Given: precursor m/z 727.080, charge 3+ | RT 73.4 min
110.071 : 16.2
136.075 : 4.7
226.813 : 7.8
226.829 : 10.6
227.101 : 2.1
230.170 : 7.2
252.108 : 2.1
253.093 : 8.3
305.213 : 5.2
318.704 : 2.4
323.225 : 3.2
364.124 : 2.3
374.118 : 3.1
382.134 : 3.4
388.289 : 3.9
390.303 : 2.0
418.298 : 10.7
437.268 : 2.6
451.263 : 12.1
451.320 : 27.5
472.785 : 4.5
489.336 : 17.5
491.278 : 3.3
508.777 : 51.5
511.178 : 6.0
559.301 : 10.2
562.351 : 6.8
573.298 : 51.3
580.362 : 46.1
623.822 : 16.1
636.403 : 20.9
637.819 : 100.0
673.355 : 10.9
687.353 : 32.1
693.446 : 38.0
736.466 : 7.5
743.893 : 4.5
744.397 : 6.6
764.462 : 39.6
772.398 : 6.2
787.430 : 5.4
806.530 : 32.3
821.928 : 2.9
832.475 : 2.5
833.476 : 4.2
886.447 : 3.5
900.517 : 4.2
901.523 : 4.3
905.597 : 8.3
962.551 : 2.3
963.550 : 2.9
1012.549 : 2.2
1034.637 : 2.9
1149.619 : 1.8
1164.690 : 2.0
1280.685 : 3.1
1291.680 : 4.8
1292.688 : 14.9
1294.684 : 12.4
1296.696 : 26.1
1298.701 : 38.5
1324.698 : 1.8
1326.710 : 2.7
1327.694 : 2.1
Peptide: (tmtpro)-LAFQHDEEVLIEK(tmtpro), confident
Mods: a TMTpro tag on the N-terminus and a TMTpro tag on K13; Theoretical neutral mass: 2178.2182 Da; Intensity explained: 70%; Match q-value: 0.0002; Measured neutral mass: 2178.218 Da; Stretches of unproven order: none
Identified fragments:
* 110.071 = imm H
* 253.093 = int. HD
* 305.213 = cleaved tag
* 364.124 = int. HDE-H2O
* 374.118 = int. DEE
* 382.134 = int. HDE
* 390.303 = a1
* 418.298 = b1
* 451.263 = b5^2
* 451.320 = y1
* 489.336 = b2
* 508.777 = b6^2
* 511.178 = int. HDEE
* 562.351 = y2-H2O
* 573.298 = b7^2
* 580.362 = y2
* 636.403 = b3
* 637.819 = b8^2
* 687.353 = b9^2
* 693.446 = y3
* 736.466 = a4
* 743.893 = b10^2
* 744.397 = b10^2 M+1
* 764.462 = b4
* 806.530 = y4
* 901.523 = b5
* 905.597 = y5
* 1034.637 = y6

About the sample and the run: Digestion was done with trypsin. Instrument: Orbitrap Fusion Lumos.